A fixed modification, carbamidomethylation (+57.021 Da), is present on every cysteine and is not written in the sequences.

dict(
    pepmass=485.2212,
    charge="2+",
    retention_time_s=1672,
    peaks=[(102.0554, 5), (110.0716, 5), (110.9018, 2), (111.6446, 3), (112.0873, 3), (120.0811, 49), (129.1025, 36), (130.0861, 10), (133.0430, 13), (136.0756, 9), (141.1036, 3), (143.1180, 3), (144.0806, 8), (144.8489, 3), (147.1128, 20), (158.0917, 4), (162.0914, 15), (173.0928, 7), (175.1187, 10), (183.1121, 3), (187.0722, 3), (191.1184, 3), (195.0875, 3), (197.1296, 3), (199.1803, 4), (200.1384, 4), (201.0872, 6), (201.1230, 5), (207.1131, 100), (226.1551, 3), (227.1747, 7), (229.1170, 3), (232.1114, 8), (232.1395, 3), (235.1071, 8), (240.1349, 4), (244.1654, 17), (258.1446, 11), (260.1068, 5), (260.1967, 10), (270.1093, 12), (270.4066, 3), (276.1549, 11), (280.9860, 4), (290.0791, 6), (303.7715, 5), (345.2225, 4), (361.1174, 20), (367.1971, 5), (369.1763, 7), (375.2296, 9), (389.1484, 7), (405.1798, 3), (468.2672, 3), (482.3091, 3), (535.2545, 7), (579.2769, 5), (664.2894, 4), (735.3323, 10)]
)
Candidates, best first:
1) SFAECVEK 99%
Precursor mass error: +0.5 ppm | Backbone bonds with an ion: 5 of 7 | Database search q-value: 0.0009 | Protein match: LD06441p (mRpS35, Q9VZX6) | Position in protein: 294-301 | Neutral mass: 968.428 Da
Peak identities: 147.1128 y1, 276.1549 y2, 535.2545 y4, 664.2894 y5, 735.3323 y6, 235.1071 b2, 129.1025 y1-H2O, 130.0861 y1-NH3, 258.1446 y2-H2O, 207.1131 a2, 173.0928 internal AE-CO, 201.0872 internal AE, 201.1230 internal VE-CO, 229.1170 internal VE, 232.1114 internal CV-CO, 260.1068 internal CV, 290.0791 internal EC, 361.1174 internal AEC, 389.1484 internal ECV, 102.0554 imm E, 120.0811 imm F, 133.0430 imm C(cam)

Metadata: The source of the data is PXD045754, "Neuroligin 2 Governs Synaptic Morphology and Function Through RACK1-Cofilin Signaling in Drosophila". Sampled organism(s): Drosophila melanogaster. Sample conditions: extract: affinity pull-down. Cleaved with trypsin. The mass spectrometer used was Q Exactive, with HCD as the fragmentation method.